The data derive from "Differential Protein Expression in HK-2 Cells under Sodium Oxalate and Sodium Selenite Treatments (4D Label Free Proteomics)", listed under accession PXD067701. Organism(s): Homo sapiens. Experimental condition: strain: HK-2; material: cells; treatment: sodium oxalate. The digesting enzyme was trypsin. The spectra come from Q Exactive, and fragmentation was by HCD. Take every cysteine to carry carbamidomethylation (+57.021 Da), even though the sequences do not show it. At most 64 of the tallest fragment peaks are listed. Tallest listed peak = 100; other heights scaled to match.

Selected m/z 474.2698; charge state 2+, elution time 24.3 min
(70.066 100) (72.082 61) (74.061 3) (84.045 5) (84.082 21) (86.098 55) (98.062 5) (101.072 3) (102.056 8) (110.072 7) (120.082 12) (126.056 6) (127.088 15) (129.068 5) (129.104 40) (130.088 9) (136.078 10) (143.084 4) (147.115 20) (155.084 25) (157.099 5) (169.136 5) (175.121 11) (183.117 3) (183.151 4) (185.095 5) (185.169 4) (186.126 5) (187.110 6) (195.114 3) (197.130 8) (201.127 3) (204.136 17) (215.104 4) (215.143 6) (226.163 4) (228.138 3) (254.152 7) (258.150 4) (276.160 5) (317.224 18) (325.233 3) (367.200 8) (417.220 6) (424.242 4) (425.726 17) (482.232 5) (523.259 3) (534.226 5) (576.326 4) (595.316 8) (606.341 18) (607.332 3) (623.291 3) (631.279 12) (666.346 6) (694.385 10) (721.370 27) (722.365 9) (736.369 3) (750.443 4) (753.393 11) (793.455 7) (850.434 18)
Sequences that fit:
#1 GPVVIDYGK (confidence 99%)
Molecular formula: C44H70N10O13 | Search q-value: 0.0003 | Protein match: Cytoplasmic dynein 1 heavy chain 1 (DYNC1H1, Q14204) | Protein's organism: Homo sapiens
Matched peaks: 70.066 [immonium P]; 72.082 [immonium V]; 84.082 [immonium K-NH3]; 86.098 [immonium L/I]; 127.088 [a2]; 129.104 [y1-H2O]; 130.088 [y1-NH3]; 136.078 [immonium Y]; 147.115 [y1]; 155.084 [b2]; 169.136 [int. PV-CO]; 186.126 [y2-H2O]; 187.110 [y2-NH3]; 197.130 [int. PV]; 204.136 [y2]; 254.152 [b3]; 367.200 [y3]; 482.232 [y4]; 595.316 [y5]; 694.385 [y6]; 793.455 [y7]